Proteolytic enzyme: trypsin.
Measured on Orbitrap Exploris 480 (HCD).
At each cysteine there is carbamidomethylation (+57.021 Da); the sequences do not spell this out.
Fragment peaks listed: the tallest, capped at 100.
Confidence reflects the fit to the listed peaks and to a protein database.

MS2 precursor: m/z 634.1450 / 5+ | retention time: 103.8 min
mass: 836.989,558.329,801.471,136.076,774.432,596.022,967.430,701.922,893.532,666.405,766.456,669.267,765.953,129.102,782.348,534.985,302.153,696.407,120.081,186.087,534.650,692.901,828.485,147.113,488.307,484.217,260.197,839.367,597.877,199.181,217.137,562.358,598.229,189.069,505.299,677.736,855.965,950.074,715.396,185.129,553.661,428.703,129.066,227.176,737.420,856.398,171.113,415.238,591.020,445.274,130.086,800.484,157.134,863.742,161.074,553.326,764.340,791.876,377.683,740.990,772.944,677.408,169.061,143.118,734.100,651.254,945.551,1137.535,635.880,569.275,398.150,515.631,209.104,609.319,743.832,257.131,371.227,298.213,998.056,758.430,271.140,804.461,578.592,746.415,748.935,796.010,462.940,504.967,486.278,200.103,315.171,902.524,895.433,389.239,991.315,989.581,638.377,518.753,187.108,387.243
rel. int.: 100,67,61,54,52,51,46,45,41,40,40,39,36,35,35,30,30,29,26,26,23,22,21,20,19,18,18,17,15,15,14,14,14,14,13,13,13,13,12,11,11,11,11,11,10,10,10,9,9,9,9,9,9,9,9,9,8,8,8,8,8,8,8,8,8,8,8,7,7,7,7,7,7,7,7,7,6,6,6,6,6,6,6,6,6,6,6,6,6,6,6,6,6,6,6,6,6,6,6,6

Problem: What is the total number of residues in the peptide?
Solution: Its length is 30 residues.

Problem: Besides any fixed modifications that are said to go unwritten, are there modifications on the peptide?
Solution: Negative.

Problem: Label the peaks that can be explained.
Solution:
147.113,y1 +K
562.358,y10^2+
597.877,y11^2+ +A
666.405,y12^2+ +H
701.922,y13^2+ +A
765.953,y14^2+ +Q
801.471,y15^2+ +A
534.650,y15^3+
836.989,y16^2+ +A
558.329,y16^3+
893.532,y17^2+ +L
596.022,y17^3+
950.074,y18^2+ +L
696.407,y20^3+ +GM
734.100,y21^3+ +L
398.150,b3 +EMH
598.229,b5 +AE
669.267,b6 +A
782.348,b7 +L
839.367,b8 +G
967.430,b9 +Q
484.217,b9^2+
1137.535,b11 +LG
569.275,b11^2+
129.102,y1-18
130.086,y1-17
651.254,b6-18
764.340,b7-18
129.066,int AG
143.118,int LG-28
157.134,int AL-28
161.074,int GM-28
171.113,int LG
185.129,int AL
186.087,int GQ
189.069,int GM
199.181,int LL-28
200.103,int AQ
209.104,int HA
227.176,int LL
271.140,int AAQ
298.213,int LLA
302.153,int LGM
415.238,int LGML
534.985,y15^3+ iso1
766.456,y14^2+ iso1

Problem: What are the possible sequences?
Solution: EMHAEALGQLGMLLAAQAHAGLVQVPARRK
ID confidence: confident
Other possibilities: n/a

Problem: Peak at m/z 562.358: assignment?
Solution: The identity of the m/z 562.358 peak is y10^2+: the last 10 residues (GLVQVPARRK), charge 2+.

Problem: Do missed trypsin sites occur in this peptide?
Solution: Yes, 2: after R28 and R29.